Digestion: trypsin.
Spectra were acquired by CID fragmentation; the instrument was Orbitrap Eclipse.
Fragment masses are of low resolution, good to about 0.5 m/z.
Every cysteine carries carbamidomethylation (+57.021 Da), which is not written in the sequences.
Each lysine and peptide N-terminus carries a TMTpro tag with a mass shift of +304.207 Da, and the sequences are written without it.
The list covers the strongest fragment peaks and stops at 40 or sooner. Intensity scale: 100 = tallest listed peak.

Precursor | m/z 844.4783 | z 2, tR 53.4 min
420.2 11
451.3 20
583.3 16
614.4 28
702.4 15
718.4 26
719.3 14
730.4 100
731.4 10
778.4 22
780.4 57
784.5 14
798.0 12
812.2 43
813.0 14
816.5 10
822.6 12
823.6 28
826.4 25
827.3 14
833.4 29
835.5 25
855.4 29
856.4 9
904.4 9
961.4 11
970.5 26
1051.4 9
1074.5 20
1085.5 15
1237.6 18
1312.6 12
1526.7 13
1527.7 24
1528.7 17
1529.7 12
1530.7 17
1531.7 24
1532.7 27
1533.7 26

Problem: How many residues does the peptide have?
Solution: It contains 10 residues.

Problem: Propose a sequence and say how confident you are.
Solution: ANIDDAGIYK, 99%

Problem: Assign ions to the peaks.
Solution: 451.3 [y1]; 614.4 [y2]; 784.5 [y4]; 855.4 [y5]; 970.5 [y6]; 1085.5 [y7]; 1312.6 [y9]; 718.4 [b4]; 833.4 [b5]; 904.4 [b6]; 961.4 [b7]; 1074.5 [b8]; 1237.6 [b9]; 835.5 [p-H2O++]; 719.3 [b4 isotope]; 856.4 [y5 isotope]